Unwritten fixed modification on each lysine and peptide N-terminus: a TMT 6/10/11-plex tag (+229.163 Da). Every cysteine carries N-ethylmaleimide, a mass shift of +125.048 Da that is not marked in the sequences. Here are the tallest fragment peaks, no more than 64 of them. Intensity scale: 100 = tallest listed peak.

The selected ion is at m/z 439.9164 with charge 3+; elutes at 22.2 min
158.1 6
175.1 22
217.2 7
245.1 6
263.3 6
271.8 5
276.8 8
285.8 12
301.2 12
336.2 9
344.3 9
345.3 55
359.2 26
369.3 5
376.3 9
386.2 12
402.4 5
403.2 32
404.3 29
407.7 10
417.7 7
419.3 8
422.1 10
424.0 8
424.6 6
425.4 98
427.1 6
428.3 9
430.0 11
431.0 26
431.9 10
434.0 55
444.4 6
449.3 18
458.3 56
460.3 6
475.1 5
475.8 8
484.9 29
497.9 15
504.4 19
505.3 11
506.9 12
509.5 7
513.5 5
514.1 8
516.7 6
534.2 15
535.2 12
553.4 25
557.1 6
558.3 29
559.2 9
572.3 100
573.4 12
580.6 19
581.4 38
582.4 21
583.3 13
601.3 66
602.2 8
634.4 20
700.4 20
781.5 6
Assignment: RPSFPTPMR
Confidence in the match: 99%
Elemental formula: C56[13C]4H97N16[15N]O14S; Precursor error: +3.6 ppm; Share of listed intensity explained: 42%; Bonds covered: 7 of 8; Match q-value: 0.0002; Precursor neutral mass: 1316.727 Da; Order taken from the database: P2-S3
Fragment assignments:
y1: 175.1
y3: 403.2
y4: 504.4
y5: 601.3
y5^2: 301.2
b1: 386.2
b3^2: 285.8
b4^2: 359.2
b5^2: 407.7
b6^2: 458.3
b7^2: 506.9
b8^2: 572.3
y1-NH3: 158.1
b3-NH3: 553.4
b7-H2O^2: 497.9
parent-H2O^3: 434.0
y5 isotope: 602.2

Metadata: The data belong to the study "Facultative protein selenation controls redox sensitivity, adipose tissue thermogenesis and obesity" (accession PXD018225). Sampled organism(s): Mus musculus. The proteins underwent trypsin digestion. The peptide ions were fragmented by CID; the mass spectrometer was LTQ Orbitrap Velos. Expect fragment mass errors of up to 0.5 m/z.